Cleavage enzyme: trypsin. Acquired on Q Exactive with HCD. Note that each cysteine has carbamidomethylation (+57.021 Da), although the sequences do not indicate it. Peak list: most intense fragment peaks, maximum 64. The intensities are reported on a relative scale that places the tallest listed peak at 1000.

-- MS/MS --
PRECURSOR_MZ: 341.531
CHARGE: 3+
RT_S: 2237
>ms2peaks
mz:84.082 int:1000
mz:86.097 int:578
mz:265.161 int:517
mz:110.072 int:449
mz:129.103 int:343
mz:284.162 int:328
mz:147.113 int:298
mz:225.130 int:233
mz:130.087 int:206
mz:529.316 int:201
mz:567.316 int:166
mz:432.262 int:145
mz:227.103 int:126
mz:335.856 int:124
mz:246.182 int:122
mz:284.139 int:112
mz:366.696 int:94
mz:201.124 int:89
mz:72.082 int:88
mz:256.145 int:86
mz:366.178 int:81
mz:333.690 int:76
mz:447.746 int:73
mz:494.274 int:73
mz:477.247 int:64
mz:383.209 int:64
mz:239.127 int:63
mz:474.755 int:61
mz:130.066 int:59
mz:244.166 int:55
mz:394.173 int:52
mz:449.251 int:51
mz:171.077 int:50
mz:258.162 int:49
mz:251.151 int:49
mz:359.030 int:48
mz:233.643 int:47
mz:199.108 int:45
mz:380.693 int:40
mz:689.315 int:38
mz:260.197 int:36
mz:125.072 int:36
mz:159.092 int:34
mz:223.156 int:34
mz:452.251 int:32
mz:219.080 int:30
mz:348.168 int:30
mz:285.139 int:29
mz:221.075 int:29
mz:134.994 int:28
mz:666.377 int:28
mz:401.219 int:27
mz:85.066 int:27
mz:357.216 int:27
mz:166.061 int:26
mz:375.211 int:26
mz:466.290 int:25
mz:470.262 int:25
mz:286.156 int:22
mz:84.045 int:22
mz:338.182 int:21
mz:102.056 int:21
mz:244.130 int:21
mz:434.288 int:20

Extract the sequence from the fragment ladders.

Precursor (3+) at m/z 341.531: neutral mass 1021.571 Da.

Reading from the C-terminal end, the y series starts at water plus a proton (19.018):
y1 147.113: +128.095 = K
y2 246.182: +99.069 = V
y3 432.262: +186.080 = W
y4 529.316: +97.054 = P
y5 666.377: +137.061 = H
MH+ exceeds the last y ion by 356.20, corresponding to a stretch that the mass alone does not identify

Starting from a proton (1.007), the b series reads from the N-terminus:
b2 244.130: +243.123 = a mass that would fit D + K, or R + S
b3 357.216: +113.086 = L/I
b4 494.274: +137.058 = H

Result: (243.123 Da)LHPWVK, incomplete where a mass is shown. Any L could be I.

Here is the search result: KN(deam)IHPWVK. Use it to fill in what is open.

243.123 Da is KN(deam), whose residues add up to 243.122.
Whole peptide: calculated 1021.571 Da, measured 1021.571.

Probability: 99%
Assignments:
| m/z | ion |
|---|---|
| 147.11 | y1 |
| 246.18 | y2 |
| 432.26 | y3 |
| 529.32 | y4 |
| 265.16 | y4++ |
| 666.38 | y5 |
| 333.69 | y5++ |
| 447.75 | y7++ |
| 244.13 | b2 |
| 357.22 | b3 |
| 494.27 | b4 |
| 129.10 | y1-H2O |
| 130.09 | y1-NH3 |
| 227.10 | b2-NH3 |
| 477.25 | b4-NH3 |
| 239.13 | b4-NH3++ |
| 380.69 | b6-NH3++ |
| 335.86 | precursor-NH3+++ |
| 223.16 | int(IH-CO) |
| 251.15 | int(IH) |
| 256.15 | int(PW-CO) |
| 258.16 | int(WV-CO) |
| 284.14 | int(PW) |
| 286.16 | int(WV) |
| 366.18 | int(N(deam)IH) |
| 383.21 | int(PWV) |
| 72.08 | immonium V |
| 84.08 | immonium K-NH3 |
| 86.10 | immonium L/I |
| 110.07 | immonium H |
| 159.09 | immonium W |